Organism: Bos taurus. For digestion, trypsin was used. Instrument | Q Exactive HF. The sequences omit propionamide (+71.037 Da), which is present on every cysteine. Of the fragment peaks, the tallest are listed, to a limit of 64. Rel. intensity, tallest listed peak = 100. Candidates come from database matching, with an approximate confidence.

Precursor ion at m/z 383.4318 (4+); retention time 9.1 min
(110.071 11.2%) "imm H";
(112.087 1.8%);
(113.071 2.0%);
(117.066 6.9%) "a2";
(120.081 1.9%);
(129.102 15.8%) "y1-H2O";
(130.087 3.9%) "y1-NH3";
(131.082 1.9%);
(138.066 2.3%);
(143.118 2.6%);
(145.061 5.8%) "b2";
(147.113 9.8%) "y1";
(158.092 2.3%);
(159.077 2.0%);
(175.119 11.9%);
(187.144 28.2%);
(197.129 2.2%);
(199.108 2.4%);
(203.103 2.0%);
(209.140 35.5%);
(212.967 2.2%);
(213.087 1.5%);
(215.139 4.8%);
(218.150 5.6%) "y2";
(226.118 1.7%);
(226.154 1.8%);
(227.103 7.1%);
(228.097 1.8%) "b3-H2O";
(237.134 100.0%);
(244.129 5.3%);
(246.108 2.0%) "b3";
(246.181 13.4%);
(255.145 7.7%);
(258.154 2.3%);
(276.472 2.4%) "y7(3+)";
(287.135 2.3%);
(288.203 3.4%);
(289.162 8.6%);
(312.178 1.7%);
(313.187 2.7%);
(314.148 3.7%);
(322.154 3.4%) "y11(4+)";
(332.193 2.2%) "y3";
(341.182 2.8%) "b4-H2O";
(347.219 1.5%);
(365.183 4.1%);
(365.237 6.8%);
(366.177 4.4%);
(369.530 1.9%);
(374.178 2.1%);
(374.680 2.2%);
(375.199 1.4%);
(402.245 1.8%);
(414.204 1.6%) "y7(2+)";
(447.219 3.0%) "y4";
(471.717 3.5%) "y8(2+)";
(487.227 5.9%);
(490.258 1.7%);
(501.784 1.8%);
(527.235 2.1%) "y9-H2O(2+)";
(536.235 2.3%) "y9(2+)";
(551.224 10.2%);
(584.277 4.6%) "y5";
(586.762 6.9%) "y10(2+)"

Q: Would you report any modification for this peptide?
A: Yep: deamidation on N11.

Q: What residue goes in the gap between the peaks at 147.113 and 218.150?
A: With a residue mass of 71.037, alanine (A) matches the gap of 71.037.

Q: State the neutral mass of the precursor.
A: By the relation M = (m/z − 1.00728) × 4, M is 1529.698 Da.

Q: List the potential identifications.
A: SGTLTEDDKHN[Deamidated]NAK
How sure: 85%
Next best: SGTLTEDDKHNN[Deamidated]AK (prob. 15%)
These differ only in where the modification sits.